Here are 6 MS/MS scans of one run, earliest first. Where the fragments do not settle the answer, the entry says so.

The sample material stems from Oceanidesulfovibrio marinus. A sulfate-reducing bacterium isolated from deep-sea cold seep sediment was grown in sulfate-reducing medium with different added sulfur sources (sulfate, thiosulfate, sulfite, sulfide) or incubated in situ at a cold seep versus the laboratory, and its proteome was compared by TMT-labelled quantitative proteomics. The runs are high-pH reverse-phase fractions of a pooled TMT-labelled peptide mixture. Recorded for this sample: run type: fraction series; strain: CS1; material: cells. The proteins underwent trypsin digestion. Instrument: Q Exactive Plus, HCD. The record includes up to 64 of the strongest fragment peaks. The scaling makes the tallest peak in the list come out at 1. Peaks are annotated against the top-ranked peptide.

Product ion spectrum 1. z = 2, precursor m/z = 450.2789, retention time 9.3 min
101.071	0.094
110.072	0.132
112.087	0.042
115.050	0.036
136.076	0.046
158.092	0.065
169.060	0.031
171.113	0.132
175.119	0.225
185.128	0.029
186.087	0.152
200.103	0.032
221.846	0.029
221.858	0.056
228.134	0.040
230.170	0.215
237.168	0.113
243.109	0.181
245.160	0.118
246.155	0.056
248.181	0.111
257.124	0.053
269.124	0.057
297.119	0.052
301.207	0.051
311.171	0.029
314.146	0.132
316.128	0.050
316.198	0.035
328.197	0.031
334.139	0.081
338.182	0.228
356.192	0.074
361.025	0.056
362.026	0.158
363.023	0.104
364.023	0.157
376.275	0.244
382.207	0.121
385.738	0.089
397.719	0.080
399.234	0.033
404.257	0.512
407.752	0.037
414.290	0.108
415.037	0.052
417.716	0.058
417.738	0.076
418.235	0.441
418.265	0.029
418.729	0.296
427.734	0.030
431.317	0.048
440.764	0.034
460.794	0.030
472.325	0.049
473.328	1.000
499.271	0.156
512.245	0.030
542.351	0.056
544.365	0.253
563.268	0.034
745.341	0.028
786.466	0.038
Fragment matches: 376.275 (y1 +K[TMT6plex]), 473.328 (y2 +P), 544.365 (y3 +A), 786.466 (y6 +GGQ), 171.113 (b2 +LG), 228.134 (b3 +G), 356.192 (b4 +Q), 338.182 (b4-H2O), 328.197 (a4), 243.109 (internal GGQ), 257.124 (internal GQA), 314.146 (internal GGQA), 101.071 (immonium Q), 230.170 (tag ion)
Candidates, best first:
1) LGGQAPK[TMT6plex] 99%
Theoretical neutral mass: 898.5439 Da; Precursor mass error: -0.7 ppm; Cleavages seen: 6 of 6

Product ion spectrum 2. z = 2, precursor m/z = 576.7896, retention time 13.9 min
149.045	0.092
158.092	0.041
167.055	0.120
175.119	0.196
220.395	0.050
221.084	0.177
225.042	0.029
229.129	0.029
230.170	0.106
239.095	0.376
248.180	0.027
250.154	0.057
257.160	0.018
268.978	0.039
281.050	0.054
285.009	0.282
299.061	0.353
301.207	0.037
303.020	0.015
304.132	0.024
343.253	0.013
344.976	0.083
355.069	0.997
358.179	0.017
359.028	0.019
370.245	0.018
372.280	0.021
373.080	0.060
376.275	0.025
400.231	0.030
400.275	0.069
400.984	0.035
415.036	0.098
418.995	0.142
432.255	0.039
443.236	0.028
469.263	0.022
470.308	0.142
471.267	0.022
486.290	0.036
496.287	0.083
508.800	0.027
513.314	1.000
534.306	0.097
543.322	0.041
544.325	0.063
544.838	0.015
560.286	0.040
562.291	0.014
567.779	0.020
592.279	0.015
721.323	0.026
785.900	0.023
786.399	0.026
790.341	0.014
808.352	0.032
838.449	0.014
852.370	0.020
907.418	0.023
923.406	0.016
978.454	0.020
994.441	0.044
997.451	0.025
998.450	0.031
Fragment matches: 175.119 (y1 +R), 852.370 (y7), 301.207 (b1 +[TMT6plex]-A), 592.279 (b3 +MC[Carbamidomethyl]), 721.323 (b4 +E), 808.352 (b5 +S), 907.418 (b6 +V), 978.454 (b7 +A), 158.092 (y1-NH3), 229.129 (y2-NH3), 790.341 (b5-H2O), 567.779 (parent-H2O++), 230.170 (tag ion)
Candidates, best first:
1) [TMT6plex]-AMC[Carbamidomethyl]ESVAR 85%
Theoretical neutral mass: 1151.5630 Da; Precursor mass error: +1.4 ppm; Cleavages seen: 6 of 7; Peptide ends: one end was not made by the enzyme

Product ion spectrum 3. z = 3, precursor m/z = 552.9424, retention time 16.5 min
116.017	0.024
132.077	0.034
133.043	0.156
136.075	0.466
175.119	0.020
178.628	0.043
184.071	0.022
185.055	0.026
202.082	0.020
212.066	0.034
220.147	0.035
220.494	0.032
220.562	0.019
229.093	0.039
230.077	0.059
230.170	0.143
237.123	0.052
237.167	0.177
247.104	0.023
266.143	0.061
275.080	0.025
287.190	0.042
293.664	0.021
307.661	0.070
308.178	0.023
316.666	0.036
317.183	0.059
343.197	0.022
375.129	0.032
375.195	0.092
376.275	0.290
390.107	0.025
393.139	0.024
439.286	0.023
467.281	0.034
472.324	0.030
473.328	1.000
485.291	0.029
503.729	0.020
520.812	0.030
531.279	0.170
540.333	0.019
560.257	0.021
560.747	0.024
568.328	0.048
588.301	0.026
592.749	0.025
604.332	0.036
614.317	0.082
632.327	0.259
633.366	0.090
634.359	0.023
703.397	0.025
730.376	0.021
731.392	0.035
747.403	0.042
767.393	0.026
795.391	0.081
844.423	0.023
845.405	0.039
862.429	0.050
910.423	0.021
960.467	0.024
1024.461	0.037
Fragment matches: 376.275 (y1 +K[TMT6plex]), 473.328 (y2 +P), 237.167 (y2++), 317.183 (y3++ +C[Carbamidomethyl]), 747.403 (y4 +N), 862.429 (y5 +N[Deamidated]), 287.190 (b1 +[TMT6plex]-G), 531.279 (b3 +PM[Oxidation]), 632.327 (b4 +T), 795.391 (b5 +Y), 910.423 (b6 +N[Deamidated]), 1024.461 (b7 +N), 730.376 (y4-NH3), 845.405 (y5-NH3), 467.281 (b3-CH4SO), 568.328 (b4-CH4SO), 614.317 (b4-H2O), 731.392 (b5-CH4SO), 960.467 (b7-CH4SO), 604.332 (a4), 767.393 (a5), 202.082 (internal N[Deamidated]N-CO), 230.077 (internal N[Deamidated]N), 275.080 (internal NC[Carbamidomethyl]), 390.107 (internal N[Deamidated]NC[Carbamidomethyl]), 393.139 (internal YN[Deamidated]N), 133.043 (immonium C(cam)), 136.075 (immonium Y), 230.170 (tag ion)
Candidates, best first:
1) [TMT6plex]-GPM[Oxidation]TYN[Deamidated]NC[Carbamidomethyl]PK[TMT6plex] 95%
Theoretical neutral mass: 1655.8053 Da; Precursor mass error: +0.0 ppm; Cleavages seen: 8 of 9

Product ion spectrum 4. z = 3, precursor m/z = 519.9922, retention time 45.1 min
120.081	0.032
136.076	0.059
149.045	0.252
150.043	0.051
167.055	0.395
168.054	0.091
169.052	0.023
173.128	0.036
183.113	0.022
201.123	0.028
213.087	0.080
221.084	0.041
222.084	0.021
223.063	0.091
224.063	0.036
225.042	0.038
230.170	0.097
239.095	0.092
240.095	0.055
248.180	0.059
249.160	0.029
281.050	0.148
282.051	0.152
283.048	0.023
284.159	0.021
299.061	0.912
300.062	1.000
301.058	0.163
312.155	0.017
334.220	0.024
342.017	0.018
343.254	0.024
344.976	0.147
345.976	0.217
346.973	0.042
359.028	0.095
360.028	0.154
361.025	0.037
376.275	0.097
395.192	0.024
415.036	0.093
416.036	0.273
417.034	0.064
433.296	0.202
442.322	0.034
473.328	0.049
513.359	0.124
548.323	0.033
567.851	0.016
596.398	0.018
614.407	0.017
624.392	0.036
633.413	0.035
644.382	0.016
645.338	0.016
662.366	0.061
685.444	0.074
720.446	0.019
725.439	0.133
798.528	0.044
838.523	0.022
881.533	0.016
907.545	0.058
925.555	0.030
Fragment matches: 376.275 (y1 +K[TMT6plex]), 433.296 (y2 +G), 633.413 (y4 +LS), 720.446 (y5 +S), 343.254 (b1 +[TMT6plex]-I), 442.322 (b2 +V), 513.359 (b3 +A), 725.439 (b5 +PD), 838.523 (b6 +L), 925.555 (b7 +S), 907.545 (b7-H2O), 230.170 (tag ion)
Candidates, best first:
1) [TMT6plex]-IVAPDLSLSGK[TMT6plex] 90%
Theoretical neutral mass: 1556.9543 Da; Precursor mass error: +0.3 ppm; Cleavages seen: 8 of 10; Peptide ends: one end was not made by the enzyme

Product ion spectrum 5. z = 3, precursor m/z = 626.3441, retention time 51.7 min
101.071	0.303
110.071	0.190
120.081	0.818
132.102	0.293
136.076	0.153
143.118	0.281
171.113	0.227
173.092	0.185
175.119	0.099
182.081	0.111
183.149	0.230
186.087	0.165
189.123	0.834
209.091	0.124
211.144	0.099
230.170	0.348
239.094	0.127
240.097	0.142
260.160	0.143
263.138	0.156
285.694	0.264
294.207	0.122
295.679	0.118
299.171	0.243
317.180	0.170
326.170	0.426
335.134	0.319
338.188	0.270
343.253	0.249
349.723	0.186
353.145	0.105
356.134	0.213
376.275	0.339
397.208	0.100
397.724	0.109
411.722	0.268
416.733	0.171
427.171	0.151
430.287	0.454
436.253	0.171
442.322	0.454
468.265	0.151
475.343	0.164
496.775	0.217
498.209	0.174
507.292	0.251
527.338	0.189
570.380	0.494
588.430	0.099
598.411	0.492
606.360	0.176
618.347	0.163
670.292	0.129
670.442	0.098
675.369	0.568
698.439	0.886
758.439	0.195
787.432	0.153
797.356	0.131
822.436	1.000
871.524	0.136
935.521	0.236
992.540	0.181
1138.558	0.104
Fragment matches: 173.092 (y2 +PG), 670.292 (y6), 343.253 (b1 +[TMT6plex]-L), 442.322 (b2 +V), 570.380 (b3 +Q), 698.439 (b4 +Q), 670.442 (a4), 101.071 (immonium Q), 110.071 (immonium H), 230.170 (tag ion)
Candidates, best first:
1) [TMT6plex]-LVQQPLDALAAHW[Dioxidation]PG 35%

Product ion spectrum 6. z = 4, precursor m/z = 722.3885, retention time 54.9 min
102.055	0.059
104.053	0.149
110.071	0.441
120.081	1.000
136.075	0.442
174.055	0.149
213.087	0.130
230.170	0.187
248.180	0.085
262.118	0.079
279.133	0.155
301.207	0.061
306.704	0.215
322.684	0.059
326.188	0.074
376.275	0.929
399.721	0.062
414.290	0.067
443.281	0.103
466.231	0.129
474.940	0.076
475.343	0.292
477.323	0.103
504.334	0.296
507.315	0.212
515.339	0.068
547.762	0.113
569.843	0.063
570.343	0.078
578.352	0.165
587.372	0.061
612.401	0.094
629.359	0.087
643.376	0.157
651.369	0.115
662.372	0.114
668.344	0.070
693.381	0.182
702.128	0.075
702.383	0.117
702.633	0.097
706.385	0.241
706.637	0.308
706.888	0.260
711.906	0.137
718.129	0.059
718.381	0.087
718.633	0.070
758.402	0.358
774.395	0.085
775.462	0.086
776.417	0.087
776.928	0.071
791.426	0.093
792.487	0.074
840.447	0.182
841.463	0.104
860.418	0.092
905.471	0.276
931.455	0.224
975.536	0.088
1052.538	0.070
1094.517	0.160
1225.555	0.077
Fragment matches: 376.275 (y1 +K[TMT6plex]), 475.343 (y2 +V), 612.401 (y3 +H), 306.704 (y3++), 569.843 (y8++), 643.376 (y9++ +F), 711.906 (y10++ +H), 474.940 (y10+++), 301.207 (b1 +[TMT6plex]-A), 414.290 (b2 +I), 515.339 (b3 +T), 662.372 (b4 +M[Oxidation]), 775.462 (b5 +L), 706.385 (parent-CH4SO++++), 718.129 (parent-NH3++++), 102.055 (immonium E), 104.053 (immonium M), 110.071 (immonium H), 120.081 (immonium F), 230.170 (tag ion), 570.343 (y8++ 13C), 706.637 (parent-CH4SO++++ 13C), 706.888 (parent-CH4SO++++ 13C2), 718.381 (parent-NH3++++ 13C), 718.633 (parent-NH3++++ 13C2)
Candidates, best first:
1) [TMT6plex]-AITM[Oxidation]LW[Dioxidation]ENVEHFALLNDHVK[TMT6plex] 85%
Theoretical neutral mass: 2885.5151 Da; Precursor mass error: +3.4 ppm; Cleavages seen: 11 of 19